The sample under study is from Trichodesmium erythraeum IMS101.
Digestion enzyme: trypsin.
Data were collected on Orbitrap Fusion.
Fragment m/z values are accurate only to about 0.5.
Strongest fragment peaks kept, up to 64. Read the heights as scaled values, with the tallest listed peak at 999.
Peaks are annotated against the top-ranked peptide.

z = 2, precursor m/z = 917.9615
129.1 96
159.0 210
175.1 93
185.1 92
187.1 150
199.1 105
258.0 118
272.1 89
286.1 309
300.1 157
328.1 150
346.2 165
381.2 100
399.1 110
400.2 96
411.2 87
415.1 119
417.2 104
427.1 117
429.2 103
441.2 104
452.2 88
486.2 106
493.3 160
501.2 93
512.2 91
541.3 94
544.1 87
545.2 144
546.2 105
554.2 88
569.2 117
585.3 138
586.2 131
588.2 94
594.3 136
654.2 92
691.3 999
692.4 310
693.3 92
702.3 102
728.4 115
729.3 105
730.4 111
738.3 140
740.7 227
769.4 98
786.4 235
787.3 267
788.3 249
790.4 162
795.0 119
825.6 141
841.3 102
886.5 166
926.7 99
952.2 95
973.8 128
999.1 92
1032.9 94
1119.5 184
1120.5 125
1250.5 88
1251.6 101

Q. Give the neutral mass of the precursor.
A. The m/z less the proton mass (1.00728), all multiplied by 2, is 1833.908 Da.

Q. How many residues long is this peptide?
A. The peptide is 16 residues long.

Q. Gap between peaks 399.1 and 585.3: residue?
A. Peak-to-peak difference 186.2; matches tryptophan (W), residue mass 186.1.

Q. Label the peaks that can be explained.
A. [(129.1, "y1-H2O"), (187.1, "b2"), (258.0, "a3 or y2-NH3"), (286.1, "b3"), (328.1, "y3-H2O"), (346.2, "y3"), (381.2, "b4-H2O"), (399.1, "b4"), (493.3, "y4"), (585.3, "b5"), (594.3, "y5"), (691.3, "y6"), (692.4, "y6+i"), (790.4, "y7"), (886.5, "y8-H2O"), (1119.5, "y10"), (1120.5, "y10+i"), (1250.5, "y11")]

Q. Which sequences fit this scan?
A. GEVLWMSQNVPTFAQK
Conf.: almost certain, 99%

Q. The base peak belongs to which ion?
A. m/z 691.3 = y6; the last 6 residues (PTFAQK), charge 1+.